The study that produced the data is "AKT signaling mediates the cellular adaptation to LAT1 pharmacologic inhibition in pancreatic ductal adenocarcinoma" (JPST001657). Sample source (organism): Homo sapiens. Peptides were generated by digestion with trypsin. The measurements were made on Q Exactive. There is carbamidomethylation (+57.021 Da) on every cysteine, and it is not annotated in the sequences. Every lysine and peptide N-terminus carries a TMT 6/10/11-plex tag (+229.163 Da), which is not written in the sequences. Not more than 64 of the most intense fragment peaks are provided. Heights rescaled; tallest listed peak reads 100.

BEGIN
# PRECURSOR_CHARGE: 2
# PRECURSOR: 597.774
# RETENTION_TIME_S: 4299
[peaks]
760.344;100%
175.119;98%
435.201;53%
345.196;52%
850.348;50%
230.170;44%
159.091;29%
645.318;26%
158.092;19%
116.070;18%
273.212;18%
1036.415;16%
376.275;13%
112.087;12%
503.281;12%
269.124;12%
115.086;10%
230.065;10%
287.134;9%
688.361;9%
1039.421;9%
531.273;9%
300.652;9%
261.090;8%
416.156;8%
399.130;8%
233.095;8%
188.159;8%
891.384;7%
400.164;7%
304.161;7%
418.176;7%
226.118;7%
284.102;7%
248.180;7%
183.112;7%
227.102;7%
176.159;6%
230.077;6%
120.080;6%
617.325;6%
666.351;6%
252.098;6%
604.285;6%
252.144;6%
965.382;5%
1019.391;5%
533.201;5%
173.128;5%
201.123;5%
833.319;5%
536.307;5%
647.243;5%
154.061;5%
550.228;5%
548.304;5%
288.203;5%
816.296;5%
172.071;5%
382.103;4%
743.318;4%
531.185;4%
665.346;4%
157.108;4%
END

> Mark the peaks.
112.087 R-17 immonium, 157.108 y1-18, 158.092 y1-17, 159.091 W immonium, 175.119 y1, 230.077 ND internal, 230.170 tag ion, 233.095 ME-28 internal, 261.090 ME internal, 287.134 y2-17, 304.161 y2, 345.196 b1, 416.156 WND internal, 418.176 y3-17, 435.201 y3, 503.281 a2, 531.273 b2, 533.201 y4-17, 550.228 y4, 617.325 a3, 645.318 b3, 647.243 y5-17, 743.318 b4-17, 760.344 b4, 833.319 y6-17, 850.348 y6, 891.384 b5

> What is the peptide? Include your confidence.
DWNDMER [99%]

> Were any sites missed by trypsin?
No missed sites.

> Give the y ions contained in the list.
y1, y2, y3, y4 and y6.

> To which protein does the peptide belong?
Beta-centractin (ACTR1B, P42025), residues 82 to 88 (shared; other genes: 1).

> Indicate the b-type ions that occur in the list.
b1, b2, b3, b4 and b5.